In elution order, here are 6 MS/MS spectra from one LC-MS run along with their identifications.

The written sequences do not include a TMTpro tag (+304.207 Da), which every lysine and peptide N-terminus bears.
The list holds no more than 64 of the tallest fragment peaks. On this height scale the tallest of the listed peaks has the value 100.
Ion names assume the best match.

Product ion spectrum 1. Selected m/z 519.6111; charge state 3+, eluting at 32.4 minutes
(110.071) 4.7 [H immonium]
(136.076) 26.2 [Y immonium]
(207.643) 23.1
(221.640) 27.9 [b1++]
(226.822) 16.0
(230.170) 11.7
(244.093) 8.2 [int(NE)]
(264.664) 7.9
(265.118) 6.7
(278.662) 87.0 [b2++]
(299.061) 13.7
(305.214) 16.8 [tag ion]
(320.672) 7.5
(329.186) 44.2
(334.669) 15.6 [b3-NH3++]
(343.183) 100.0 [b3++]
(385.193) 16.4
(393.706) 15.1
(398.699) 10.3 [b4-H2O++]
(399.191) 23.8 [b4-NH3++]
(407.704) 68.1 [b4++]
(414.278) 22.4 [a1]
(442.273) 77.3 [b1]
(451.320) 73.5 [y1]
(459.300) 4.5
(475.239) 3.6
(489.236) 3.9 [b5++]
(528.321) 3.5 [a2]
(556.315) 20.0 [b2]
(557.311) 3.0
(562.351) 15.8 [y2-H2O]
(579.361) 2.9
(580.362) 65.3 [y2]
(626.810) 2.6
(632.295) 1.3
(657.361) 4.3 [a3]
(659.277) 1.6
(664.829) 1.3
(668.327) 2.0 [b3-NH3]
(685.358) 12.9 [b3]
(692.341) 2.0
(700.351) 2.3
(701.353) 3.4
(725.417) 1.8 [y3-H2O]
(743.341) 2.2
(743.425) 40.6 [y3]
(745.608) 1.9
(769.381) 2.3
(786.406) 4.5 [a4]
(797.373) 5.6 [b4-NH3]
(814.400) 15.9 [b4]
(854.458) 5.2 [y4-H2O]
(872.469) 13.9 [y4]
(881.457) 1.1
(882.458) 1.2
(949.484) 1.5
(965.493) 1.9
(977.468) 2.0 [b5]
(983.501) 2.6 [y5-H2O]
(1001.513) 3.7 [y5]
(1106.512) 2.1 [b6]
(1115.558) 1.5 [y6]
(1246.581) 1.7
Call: HNEEYEK
Probability correct: 99%

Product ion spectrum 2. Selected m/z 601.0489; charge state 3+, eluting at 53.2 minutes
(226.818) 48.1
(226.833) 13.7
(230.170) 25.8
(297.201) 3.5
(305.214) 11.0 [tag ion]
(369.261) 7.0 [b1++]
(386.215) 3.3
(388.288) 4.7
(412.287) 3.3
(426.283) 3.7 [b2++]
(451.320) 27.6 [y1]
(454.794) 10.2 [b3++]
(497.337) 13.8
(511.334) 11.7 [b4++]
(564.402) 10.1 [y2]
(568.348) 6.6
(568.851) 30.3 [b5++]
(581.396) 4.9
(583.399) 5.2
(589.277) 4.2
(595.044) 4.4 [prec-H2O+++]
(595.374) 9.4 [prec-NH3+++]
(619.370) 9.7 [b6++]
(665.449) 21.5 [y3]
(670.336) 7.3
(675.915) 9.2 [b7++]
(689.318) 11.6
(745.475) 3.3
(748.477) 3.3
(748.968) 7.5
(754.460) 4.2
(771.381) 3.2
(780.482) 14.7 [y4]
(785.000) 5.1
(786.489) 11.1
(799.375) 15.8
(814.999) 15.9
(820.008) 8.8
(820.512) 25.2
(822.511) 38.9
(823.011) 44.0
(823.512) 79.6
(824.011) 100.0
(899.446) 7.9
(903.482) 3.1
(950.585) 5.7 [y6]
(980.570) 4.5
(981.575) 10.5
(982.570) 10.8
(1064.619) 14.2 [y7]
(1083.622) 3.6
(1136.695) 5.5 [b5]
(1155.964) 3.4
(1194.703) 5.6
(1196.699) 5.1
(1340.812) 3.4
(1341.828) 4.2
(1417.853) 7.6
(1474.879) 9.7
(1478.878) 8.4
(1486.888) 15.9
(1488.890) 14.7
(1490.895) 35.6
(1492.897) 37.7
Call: KNGIDTLK
Probability correct: 99%
Further peaks fit a co-eluting peptide: YSDEVVITSDNPR, charge 3, m/z 600.31; its peaks: y3 386.215, b3 670.336, y6 689.318, b4 799.375

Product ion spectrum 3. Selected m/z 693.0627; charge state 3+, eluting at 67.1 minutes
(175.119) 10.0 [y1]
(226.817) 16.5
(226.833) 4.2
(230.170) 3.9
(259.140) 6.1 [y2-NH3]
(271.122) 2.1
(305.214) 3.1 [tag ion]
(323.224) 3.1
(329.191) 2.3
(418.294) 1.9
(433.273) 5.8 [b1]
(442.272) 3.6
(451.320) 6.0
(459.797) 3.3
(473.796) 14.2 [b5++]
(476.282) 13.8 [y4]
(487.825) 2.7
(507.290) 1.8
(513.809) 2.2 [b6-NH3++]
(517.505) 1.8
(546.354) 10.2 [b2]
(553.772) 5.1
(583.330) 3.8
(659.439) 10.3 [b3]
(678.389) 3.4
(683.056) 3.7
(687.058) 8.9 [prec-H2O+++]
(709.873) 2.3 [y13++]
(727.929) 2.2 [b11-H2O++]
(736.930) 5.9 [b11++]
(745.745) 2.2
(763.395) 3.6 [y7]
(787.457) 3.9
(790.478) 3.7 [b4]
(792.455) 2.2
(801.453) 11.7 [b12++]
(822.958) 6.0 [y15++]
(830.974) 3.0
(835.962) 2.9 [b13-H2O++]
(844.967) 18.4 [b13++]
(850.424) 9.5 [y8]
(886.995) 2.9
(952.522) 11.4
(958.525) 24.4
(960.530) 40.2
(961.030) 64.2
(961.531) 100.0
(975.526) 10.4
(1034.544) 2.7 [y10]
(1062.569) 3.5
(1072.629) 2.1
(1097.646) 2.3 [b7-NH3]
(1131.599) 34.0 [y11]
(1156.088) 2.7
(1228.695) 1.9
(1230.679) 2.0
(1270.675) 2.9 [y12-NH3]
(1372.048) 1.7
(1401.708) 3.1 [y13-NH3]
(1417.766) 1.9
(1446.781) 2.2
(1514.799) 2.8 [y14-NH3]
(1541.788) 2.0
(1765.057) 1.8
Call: QLLMRPAISASESITR
Probability correct: 99%

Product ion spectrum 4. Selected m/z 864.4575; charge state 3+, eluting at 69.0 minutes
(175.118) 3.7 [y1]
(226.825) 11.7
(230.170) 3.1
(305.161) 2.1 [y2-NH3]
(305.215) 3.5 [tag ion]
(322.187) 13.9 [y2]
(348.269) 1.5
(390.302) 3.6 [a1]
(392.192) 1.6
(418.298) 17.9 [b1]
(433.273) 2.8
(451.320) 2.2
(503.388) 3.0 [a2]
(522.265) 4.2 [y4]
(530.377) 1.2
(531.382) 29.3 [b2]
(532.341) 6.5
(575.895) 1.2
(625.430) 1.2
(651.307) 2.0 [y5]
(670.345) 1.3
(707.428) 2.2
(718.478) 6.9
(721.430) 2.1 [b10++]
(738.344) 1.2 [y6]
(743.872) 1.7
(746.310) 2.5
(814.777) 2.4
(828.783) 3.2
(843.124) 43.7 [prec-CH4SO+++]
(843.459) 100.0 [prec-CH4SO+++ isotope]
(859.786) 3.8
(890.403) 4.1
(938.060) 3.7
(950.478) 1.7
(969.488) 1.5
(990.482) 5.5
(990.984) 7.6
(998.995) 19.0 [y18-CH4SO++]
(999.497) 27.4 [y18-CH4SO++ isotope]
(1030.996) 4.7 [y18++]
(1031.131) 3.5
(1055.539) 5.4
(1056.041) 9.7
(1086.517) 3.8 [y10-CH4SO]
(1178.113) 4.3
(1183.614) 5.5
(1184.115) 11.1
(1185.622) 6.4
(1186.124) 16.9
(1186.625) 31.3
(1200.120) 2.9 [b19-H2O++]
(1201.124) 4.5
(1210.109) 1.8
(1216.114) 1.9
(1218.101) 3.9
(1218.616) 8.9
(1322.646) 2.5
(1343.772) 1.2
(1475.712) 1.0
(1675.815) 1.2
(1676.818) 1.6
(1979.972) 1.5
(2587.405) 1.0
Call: LIPPSQTFPRPAPM(ox)SEAEFR
Probability correct: 90%

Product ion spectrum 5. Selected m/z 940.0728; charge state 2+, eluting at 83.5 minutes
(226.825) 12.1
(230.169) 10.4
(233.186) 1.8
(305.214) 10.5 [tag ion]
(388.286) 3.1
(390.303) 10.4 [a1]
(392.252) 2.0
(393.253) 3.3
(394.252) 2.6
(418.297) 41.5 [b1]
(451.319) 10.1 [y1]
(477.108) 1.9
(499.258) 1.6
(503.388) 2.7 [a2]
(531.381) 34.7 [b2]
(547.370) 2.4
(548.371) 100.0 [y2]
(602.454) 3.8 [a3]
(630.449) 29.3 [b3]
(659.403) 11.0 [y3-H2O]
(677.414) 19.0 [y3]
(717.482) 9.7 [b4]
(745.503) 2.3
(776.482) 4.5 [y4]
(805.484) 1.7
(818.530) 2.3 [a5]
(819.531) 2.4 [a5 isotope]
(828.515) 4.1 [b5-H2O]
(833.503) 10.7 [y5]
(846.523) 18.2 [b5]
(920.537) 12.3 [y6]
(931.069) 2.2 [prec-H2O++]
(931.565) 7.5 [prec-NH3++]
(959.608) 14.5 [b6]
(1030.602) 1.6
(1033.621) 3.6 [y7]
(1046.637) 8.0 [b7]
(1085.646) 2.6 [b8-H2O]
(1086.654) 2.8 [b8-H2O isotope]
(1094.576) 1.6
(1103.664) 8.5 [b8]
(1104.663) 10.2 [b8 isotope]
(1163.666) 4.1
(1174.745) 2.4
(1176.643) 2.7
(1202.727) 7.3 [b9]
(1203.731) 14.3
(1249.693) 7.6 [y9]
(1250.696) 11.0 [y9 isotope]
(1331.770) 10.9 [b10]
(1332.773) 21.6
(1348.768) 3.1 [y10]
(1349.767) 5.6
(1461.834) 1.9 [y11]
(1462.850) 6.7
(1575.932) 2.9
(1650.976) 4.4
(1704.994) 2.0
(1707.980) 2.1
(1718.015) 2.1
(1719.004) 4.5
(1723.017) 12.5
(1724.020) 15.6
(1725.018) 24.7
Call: LLVSELSGVEPK
Probability correct: 99%

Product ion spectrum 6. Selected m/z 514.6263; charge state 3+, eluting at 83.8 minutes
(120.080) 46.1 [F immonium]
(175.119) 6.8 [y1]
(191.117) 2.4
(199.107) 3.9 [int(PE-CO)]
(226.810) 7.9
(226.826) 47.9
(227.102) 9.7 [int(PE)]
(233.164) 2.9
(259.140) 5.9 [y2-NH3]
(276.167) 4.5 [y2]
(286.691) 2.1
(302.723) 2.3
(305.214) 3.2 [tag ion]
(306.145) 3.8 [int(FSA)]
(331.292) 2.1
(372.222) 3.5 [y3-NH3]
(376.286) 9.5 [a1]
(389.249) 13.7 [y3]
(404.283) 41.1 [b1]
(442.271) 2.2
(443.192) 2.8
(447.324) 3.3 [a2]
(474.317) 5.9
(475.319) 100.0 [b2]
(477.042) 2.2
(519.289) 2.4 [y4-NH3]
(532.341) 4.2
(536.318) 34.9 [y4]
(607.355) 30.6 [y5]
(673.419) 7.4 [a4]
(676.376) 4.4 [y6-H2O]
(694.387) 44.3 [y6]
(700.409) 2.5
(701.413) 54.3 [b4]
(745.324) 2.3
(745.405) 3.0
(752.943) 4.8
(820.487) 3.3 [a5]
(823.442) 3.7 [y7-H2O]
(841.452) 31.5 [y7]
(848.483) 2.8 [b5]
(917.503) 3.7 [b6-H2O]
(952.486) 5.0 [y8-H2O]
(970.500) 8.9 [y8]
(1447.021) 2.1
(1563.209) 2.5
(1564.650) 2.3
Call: VAPEFSAFLTR
Probability correct: 99%

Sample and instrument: Digest: trypsin. The peptides were measured on Orbitrap Fusion Lumos.